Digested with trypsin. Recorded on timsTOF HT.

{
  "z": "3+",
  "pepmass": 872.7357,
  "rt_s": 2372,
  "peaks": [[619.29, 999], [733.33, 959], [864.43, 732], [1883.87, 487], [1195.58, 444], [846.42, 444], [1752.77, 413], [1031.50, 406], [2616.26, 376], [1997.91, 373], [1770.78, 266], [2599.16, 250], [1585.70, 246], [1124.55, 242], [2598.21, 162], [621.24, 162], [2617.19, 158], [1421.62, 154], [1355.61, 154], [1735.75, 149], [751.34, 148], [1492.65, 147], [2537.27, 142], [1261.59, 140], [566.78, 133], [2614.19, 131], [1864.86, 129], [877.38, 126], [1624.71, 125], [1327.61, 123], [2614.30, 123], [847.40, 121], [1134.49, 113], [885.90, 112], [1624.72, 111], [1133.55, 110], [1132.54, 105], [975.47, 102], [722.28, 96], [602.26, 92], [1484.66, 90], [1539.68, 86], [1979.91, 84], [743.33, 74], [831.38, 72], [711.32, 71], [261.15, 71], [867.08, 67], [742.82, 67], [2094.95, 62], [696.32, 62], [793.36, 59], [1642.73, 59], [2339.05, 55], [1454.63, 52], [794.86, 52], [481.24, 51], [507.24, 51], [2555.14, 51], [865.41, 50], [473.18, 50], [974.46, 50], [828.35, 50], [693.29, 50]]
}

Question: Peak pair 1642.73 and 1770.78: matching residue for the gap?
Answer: A gap of 128.05 fits glutamine (Q), residue mass 128.06.

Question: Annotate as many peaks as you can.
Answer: 261.15: y_2 | 619.29: y_5 | 733.33: y_6 | 846.42: y_7 | 974.46: y_8 | 1031.50: y_9 | 1132.54: y_10 | 566.78: y_10++ | 1261.59: y_11 | 1421.62: y_12 | 711.32: y_12++ | 1492.65: y_13 | 828.35: y_14++ | 1752.77: y_15 | 751.34: b_6 | 864.43: b_7 | 481.24: b_8++ | 1124.55: b_9 | 1195.58: b_10 | 1355.61: b_11 | 1484.66: b_12 | 742.82: b_12++ | 1585.70: b_13 | 793.36: b_13++ | 1642.73: b_14 | 1770.78: b_15 | 885.90: b_15++ | 1883.87: b_16 | 1997.91: b_17 | 2094.95: b_18 | 602.26: y_5-NH3 | 507.24: y_9-H2O++ | 1735.75: y_15-NH3 | 1624.71: b_14-H2O | 877.38: b_15-NH3++ | 1979.91: b_17-H2O | 2339.05: b_20-NH3 | 1327.61: a_11 | 473.18: internal-NPC(cam)T | 621.24: internal-PYAC(cam)Q(deam) | 722.28: internal-PYAC(cam)Q(deam)T | 743.33: b_12++ isotope | 1133.55: y_10 isotope

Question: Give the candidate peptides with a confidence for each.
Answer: SLYHYSIPYAC(cam)Q(deam)TGQINPC(cam)TNK
Reliability: 99%